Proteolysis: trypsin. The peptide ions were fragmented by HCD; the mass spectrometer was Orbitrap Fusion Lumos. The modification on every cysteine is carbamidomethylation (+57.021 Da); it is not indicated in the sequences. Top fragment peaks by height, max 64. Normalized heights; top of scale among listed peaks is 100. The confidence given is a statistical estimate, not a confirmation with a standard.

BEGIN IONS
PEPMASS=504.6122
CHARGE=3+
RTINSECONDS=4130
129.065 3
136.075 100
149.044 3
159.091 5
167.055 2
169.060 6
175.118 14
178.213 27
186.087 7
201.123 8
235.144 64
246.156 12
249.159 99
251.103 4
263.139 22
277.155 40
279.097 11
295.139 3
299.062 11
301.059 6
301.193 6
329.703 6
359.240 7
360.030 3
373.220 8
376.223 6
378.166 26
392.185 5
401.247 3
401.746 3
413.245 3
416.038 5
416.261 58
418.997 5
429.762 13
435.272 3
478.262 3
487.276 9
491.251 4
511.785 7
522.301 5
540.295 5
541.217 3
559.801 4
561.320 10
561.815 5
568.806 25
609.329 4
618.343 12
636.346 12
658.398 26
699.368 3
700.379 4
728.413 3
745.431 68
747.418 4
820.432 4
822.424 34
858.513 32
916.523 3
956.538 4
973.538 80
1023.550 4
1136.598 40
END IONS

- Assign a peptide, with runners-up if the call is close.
  LYVYDLSK[GG]GLAR (confidence 99%)

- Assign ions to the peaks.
  136.08: imm Y
249.16: a2
973.54: y8
745.43: y6
235.14: int. YV-CO
416.26: y4
1136.60: y9
277.16: b2
858.51: y7
658.40: y5
378.17: int. VYD
568.81: y9++
263.14: int. YV
175.12: y1
429.76: y7++
246.16: y2
618.34: y10++
279.10: int. YD
487.28: y8++
373.22: y6++
201.12: int. LS
359.24: y3
376.22: b3
329.70: y5++
559.80: y9-H2O++
491.25: int. VYDL
609.33: y10-H2O++
251.10: int. YD-CO

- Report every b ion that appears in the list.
  b2 and b3.

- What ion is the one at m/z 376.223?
  The ion at m/z 376.223 is b3, corresponding to the first 3 residues (LYV), charge 1+.

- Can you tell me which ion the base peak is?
  m/z 136.075 is imm Y: the immonium ion of tyrosine.